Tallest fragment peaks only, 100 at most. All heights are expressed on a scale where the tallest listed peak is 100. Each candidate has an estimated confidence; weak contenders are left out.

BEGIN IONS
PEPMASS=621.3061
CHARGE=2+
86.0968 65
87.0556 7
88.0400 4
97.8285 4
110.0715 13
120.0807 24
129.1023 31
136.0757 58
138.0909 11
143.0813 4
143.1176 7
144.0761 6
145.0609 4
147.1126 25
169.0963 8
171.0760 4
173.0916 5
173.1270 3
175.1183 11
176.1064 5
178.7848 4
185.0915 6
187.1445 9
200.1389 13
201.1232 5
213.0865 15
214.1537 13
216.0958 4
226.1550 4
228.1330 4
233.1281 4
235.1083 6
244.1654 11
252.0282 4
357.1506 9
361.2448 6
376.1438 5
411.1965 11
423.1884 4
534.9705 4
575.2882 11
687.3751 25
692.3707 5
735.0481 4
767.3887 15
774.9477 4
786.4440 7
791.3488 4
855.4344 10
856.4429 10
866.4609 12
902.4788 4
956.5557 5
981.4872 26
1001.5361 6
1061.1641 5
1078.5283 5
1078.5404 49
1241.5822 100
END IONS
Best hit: YPDVNYETIK
Assignment confidence: 99%
Competing matches: none in contention
Modified residues: none
Formula: C57H84N12O19
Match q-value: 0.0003
Observed mass: 1240.598 Da
Residues whose order the peaks leave open: N5-E7, T8-I9
Marked peaks: immonium L/I = 86.0968; immonium Y = 136.0757; y(9) = 1078.5404; y(1)-H2O = 129.1023; y(8) = 981.4872; y(1) = 147.1126; y(6) = 767.3887; y(7) = 866.4609; immonium N = 87.0556; y(3) = 361.2448; a(2) = 233.1281; immonium D = 88.0400

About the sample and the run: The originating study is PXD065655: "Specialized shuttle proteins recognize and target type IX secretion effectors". The sample was obtained from Flavobacterium johnsoniae. Recorded for this sample: strain: CJ1827 (streptomycin-resistant derivative of ATCC 17061); material: cell lysate; medium: Casitone Yeast Extract (CYE); extract: anti-GFP co-immunoprecipitation after DSSO cross-linking. The digest was prepared with trypsin. For these measurements the instrument was Q Exactive Plus. These are deconvoluted peaks, so an ion of higher charge, the precursor included, can appear at its 1+ m/z.